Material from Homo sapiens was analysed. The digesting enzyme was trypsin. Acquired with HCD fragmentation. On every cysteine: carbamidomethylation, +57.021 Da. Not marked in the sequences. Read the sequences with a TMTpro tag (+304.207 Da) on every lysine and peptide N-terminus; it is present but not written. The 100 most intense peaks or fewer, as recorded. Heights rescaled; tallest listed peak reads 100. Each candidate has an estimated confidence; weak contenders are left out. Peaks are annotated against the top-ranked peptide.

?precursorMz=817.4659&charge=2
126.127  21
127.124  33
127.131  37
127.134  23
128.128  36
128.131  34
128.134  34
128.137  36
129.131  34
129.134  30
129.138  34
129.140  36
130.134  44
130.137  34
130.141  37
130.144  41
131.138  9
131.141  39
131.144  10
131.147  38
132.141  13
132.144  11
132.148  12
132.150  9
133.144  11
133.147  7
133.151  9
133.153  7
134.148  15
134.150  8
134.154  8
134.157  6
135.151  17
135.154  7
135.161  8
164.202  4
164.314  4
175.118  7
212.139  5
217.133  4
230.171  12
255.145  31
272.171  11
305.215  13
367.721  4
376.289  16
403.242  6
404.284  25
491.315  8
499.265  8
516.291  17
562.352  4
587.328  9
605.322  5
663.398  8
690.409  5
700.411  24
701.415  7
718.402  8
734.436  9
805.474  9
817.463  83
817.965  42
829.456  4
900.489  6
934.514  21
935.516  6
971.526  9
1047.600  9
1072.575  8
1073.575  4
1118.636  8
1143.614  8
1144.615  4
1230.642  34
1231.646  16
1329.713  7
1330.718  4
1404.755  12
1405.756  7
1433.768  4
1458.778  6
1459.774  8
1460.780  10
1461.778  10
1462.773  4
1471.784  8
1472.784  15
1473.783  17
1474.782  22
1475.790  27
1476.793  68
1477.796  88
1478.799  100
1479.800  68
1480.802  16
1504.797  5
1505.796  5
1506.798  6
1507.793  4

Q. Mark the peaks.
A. 817.463 -> precursor^2, 130.134 -> reporter ion, 817.965 -> precursor^2 iso1, 130.144 -> reporter ion, 131.141 -> reporter ion, 131.147 -> reporter ion, 130.141 -> reporter ion, 127.131 -> reporter ion, 129.140 -> reporter ion, 128.137 -> reporter ion, 128.128 -> reporter ion, 129.131 -> reporter ion, 128.134 -> reporter ion, 128.131 -> reporter ion, 1230.642 -> y12, 130.137 -> reporter ion, 129.138 -> reporter ion, 127.124 -> reporter ion, 255.145 -> y2-17, 129.134 -> reporter ion, 404.284 -> b1, 700.411 -> y6, 127.134 -> reporter ion, 934.514 -> b7, 126.127 -> reporter ion, 135.151 -> reporter ion, 516.291 -> y4, 1231.646 -> y12 iso1, 376.289 -> a1, 134.148 -> reporter ion, 305.215 -> whole tag, 132.141 -> reporter ion, 132.148 -> reporter ion, 133.144 -> reporter ion, 272.171 -> y2, 132.144 -> reporter ion, 131.144 -> reporter ion, 131.138 -> reporter ion, 734.436 -> b5, 1047.600 -> b8, 805.474 -> b6, 971.526 -> y9, 132.150 -> reporter ion, 133.151 -> reporter ion, 587.328 -> y5, 499.265 -> y4-17, 1143.614 -> y11, 1118.636 -> b9, 134.150 -> reporter ion, 491.315 -> b2, 663.398 -> b4, 135.161 -> reporter ion, 134.154 -> reporter ion, 1072.575 -> y10, 133.153 -> reporter ion, 701.415 -> y6 iso1, 133.147 -> reporter ion, 135.154 -> reporter ion, 175.118 -> y1, 134.157 -> reporter ion, 935.516 -> b7 iso1, 900.489 -> y8, 562.352 -> b3, 1073.575 -> y10 iso1, 1144.615 -> y11 iso1, 829.456 -> y7

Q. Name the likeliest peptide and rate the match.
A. VSATAAELAPFPR
How sure: near certain

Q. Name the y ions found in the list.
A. y1, y2, y4, y5, y6, y7, y8, y9, y10, y11 and y12.

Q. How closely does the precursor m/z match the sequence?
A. Expected m/z 817.4653; deviation +0.8 ppm.

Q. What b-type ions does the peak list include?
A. b1, b2, b3, b4, b5, b6, b7, b8 and b9.